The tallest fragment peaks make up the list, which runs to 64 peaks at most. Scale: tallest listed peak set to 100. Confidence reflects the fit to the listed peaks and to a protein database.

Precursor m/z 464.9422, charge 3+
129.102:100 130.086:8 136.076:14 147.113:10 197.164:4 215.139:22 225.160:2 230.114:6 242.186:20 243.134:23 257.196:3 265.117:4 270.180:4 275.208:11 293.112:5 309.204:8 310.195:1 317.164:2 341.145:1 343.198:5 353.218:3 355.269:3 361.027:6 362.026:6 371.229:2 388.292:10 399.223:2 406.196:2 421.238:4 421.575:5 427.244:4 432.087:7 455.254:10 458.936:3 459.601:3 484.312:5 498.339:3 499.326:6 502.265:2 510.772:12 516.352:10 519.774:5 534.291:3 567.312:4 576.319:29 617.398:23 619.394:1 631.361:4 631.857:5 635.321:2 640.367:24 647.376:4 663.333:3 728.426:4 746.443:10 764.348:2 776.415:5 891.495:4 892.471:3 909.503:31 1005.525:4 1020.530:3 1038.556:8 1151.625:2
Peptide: LKLEYETQIKK
Chance of being right: 0.99
Not ruled out: nothing close
Modifications: none
Intensity explained: 90%
Bond coverage: 10 of 10
Protein: Centrosomal protein kizuna (KIZ, Q2M2Z5)
Organism: Homo sapiens
Observed mass: 1391.805 Da
Assignments:
129.102 y1-H2O
130.086 y1-NH3
136.076 immonium Y
147.113 y1
215.139 internal LE-CO
225.160 b2-NH3
230.114 internal TQ
242.186 b2
243.134 internal LE
257.196 y2-H2O
265.117 internal EY-CO
275.208 y2
293.112 internal EY
309.204 y5²⁺
343.198 internal TQI
353.218 internal KLE-H2O
355.269 b3
371.229 internal KLE
388.292 y3
406.196 internal LEY
427.244 y10³⁺
455.254 y7²⁺
458.936 precursor-H2O³⁺
484.312 b4
498.339 y4-H2O
499.326 y4-NH3
510.772 y8-H2O²⁺
516.352 y4
519.774 y8²⁺
534.291 internal KLEY
567.312 y9-H2O²⁺
576.319 y9²⁺
617.398 y5
631.361 y10-H2O²⁺
631.857 y10-NH3²⁺
640.367 y10²⁺
647.376 b5
728.426 y6-H2O
746.443 y6
776.415 b6
891.495 y7-H2O
892.471 y7-NH3
909.503 y7
1005.525 b8
1020.530 y8-H2O
1038.556 y8
1151.625 y9

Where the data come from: This sample is of Homo sapiens origin. Protease for the digest: trypsin. Fragmented using HCD.